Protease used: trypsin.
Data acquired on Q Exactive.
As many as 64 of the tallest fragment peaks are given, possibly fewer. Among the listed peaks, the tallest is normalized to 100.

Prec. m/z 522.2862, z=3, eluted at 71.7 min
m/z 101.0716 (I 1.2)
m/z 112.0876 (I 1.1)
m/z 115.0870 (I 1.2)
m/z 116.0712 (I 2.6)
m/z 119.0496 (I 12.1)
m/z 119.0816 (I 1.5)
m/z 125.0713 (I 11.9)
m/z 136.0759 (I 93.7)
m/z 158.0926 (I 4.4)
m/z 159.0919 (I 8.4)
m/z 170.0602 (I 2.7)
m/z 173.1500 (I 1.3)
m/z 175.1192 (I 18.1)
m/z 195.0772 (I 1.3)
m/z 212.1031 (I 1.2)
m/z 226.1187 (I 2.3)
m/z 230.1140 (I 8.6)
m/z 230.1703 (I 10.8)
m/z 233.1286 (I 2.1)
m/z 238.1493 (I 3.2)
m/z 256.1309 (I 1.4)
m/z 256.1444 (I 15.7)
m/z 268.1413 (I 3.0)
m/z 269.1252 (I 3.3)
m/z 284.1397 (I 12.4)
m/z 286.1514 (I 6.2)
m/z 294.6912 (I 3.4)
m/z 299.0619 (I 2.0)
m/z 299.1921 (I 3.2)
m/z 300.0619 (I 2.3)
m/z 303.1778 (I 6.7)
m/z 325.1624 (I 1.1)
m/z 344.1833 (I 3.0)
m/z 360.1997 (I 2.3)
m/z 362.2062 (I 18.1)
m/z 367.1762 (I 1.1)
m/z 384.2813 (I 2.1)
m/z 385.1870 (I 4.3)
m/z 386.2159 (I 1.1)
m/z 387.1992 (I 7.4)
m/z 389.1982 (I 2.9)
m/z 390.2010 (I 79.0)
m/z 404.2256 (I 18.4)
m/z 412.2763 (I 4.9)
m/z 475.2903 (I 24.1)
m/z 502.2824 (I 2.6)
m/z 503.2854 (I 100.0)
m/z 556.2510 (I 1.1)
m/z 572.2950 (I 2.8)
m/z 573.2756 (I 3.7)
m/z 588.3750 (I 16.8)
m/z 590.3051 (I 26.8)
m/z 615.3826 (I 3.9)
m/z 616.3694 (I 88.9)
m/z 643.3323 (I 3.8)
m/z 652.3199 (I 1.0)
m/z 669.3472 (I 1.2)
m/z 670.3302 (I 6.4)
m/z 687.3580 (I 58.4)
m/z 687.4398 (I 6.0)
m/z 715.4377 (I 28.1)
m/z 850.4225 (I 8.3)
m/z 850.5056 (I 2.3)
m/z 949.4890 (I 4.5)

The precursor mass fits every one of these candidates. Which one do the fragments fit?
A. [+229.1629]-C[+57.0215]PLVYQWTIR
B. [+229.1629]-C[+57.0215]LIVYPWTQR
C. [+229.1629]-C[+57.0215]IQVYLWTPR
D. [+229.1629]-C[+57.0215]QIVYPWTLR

[+229.1629]-C[+57.0215]LIVYPWTQR, candidate B. Ion matches (b and y): 2 for A, 12 for B, 3 for C and 2 for D.

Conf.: confident
Marked peaks: immonium Q (101.07) | immonium R-NH3 (112.09) | immonium Y (136.08) | y1-NH3 (158.09) | immonium W (159.09) | y1 (175.12) | int(TQ-H2O) (212.10) | int(TQ) (230.11) | tag ion (230.17) | int(PW-CO) (256.14) | int(PW) (284.14) | y2-NH3 (286.15) | y2 (303.18) | y5 2+ (344.18) | a1 (362.21) | int(PWT-H2O) (367.18) | int(PWT) (385.19) | y3-H2O (386.22) | y3-NH3 (387.20) | b1 (390.20) | y3 (404.23) | a2 (475.29) | b2 (503.29) | y4-H2O (572.30) | y4-NH3 (573.28) | a3 (588.38) | y4 (590.31) | b3 (616.37) | y5-H2O (669.35) | y5-NH3 (670.33) | y5 (687.36) | a4 (687.44) | b4 (715.44) | y6 (850.42) | y7 (949.49)